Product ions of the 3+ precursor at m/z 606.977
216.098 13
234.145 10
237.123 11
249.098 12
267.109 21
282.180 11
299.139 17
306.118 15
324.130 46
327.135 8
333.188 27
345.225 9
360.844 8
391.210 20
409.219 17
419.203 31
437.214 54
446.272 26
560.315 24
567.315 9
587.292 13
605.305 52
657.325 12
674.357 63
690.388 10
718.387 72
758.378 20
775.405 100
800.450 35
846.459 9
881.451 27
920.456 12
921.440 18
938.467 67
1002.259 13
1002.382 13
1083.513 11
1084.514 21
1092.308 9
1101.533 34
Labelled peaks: y3 (333.188), y4 (446.272), y5 (560.315), y6 (674.357), y7 (775.405), y8 (938.467), y9 (1101.533), b2 (267.109), b3 (324.130), b4 (437.214), b6 (605.305), b7 (718.387), b8 (881.451), y6-NH3 (657.325), y7-NH3 (758.378), y8-H2O (920.456), y8-NH3 (921.440), y9-H2O (1083.513), y9-NH3 (1084.514), b2-H2O (249.098), b3-H2O (306.118), b4-H2O (419.203), b6-H2O (587.292), a4 (409.219), a7 (690.388), internal TN (216.098), internal IPA (282.180), internal YY-CO (299.139), internal YY (327.135)
Possible sequences: {"EHGIPAIYYTNNISAR": "near certain, 99%"}
Modified residues: none
Chemical formula: C81H123N23O25
Monoisotopic mass: 1817.9060 Da
Intensity explained: 85%
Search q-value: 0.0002
Precursor neutral mass: 1817.909 Da
Residues the ladder does not order: E1-H2, P5-A6, S14-R16

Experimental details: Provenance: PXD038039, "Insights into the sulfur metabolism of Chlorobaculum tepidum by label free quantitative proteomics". The sample under study is from Chlorobaculum tepidum TLS. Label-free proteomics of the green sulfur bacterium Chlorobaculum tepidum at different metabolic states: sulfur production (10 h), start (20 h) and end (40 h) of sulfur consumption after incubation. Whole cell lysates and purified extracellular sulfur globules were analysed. Experimental condition: material: whole cell lysate; time: 20 hours post incubation. The proteins underwent trypsin digestion. The method of fragmentation was HCD.